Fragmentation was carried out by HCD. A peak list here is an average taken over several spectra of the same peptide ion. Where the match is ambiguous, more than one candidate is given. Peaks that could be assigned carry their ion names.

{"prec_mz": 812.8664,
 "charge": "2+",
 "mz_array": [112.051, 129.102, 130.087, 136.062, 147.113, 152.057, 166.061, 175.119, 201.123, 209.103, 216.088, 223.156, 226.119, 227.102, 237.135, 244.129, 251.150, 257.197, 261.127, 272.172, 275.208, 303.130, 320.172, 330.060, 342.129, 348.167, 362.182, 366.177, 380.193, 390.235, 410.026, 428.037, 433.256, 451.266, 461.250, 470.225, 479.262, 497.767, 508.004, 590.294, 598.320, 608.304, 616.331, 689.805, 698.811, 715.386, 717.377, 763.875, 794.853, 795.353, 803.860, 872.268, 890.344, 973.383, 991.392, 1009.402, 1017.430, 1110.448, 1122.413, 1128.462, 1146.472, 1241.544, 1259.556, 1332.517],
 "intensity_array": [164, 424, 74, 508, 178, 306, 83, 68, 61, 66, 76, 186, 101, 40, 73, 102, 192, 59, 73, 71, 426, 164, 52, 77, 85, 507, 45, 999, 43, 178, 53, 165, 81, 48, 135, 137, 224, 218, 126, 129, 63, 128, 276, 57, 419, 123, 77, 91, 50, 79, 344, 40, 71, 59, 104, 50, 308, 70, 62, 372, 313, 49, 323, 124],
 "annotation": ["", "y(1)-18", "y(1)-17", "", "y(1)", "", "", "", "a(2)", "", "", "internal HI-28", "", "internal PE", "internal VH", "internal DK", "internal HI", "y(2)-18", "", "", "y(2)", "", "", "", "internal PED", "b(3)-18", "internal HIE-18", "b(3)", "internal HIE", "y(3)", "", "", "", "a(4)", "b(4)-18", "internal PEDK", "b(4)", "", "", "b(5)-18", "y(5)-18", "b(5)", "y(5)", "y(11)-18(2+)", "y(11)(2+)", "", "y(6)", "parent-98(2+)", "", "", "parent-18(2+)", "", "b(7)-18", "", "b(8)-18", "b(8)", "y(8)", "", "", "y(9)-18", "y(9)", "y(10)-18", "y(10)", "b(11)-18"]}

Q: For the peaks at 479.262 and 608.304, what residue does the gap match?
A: A residue mass of 129.043, that of glutamate (E), matches the observed gap of 129.042.

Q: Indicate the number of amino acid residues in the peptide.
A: 13 amino acid residues.

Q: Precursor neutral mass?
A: Taking the proton mass 1.00728 off the m/z and then multiplying by 2 gives 1623.718 Da.

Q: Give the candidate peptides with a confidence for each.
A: EVHIEGY(ph)TPEDKK (very high)